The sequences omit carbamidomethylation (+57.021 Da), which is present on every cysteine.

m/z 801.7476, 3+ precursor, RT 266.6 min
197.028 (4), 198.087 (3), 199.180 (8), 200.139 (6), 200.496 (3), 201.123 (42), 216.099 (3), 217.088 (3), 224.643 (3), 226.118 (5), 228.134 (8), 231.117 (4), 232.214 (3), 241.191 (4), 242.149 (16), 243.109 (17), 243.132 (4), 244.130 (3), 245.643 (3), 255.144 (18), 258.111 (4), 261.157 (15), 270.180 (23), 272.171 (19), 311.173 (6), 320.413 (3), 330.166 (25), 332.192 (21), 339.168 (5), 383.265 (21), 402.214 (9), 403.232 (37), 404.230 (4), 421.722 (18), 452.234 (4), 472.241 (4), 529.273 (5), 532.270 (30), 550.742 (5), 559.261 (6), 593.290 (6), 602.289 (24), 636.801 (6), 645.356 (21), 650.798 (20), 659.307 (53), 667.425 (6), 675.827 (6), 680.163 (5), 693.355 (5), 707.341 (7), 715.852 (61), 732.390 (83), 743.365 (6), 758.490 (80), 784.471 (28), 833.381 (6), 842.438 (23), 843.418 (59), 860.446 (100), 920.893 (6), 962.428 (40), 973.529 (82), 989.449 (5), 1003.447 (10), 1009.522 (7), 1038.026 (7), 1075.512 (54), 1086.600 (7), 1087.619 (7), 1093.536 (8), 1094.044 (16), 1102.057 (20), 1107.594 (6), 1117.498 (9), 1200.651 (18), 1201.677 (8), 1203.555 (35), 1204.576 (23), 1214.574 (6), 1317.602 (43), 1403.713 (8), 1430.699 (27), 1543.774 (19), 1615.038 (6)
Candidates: {"SIEMSREELQNLIQSLEAANK": "99%"}
Mods: none
Calculated monoisotopic mass: 2402.2111 Da
Protein: COMM domain-containing protein 8 (COMMD8, Q9NX08)
Protein positions: 157-177
Protein's organism: Homo sapiens
Measured neutral mass: 2402.221 Da
Residues the ladder does not order: S1-I2, M4-E7, N20-K21
Explained peaks: 860.446 y8, 732.390 y7, 973.529 y9, 715.852 b12(2+), 843.418 y8-NH3, 1075.512 b9, 659.307 b11(2+), 1317.602 b11, 201.123 b2, 962.428 b8, 403.232 y4, 1203.555 b10, 532.270 y5, 1430.699 b12, 330.166 b3, 602.289 b10(2+), 842.438 y8-H2O, 645.356 y6, 332.192 y3, 1102.057 y19(2+), 650.798 b11-NH3(2+), 1543.774 b13, 1200.651 y11, 421.722 y8-H2O(2+), 243.109 internal QN, 242.149 internal LQ, 1094.044 y19-NH3(2+) iso1, 261.157 y2, 1093.536 y19-NH3(2+), 228.134 internal NL, 707.341 b12-NH3(2+), 1086.600 y10, 200.139 internal NL-CO, 593.290 b10-H2O(2+), 833.381 b7, 243.132 internal IE, 216.099 internal QS, 198.087 internal QS-H2O, 244.130 y2-NH3

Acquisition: The analysed material came from Homo sapiens. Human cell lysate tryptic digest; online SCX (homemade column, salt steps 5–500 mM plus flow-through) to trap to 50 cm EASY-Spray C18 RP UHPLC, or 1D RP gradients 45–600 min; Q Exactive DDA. The sample: material: cell lysate tryptic digest; method: 1D RP UHPLC-MS/MS, 360 min gradient. Fragmentation technique: HCD.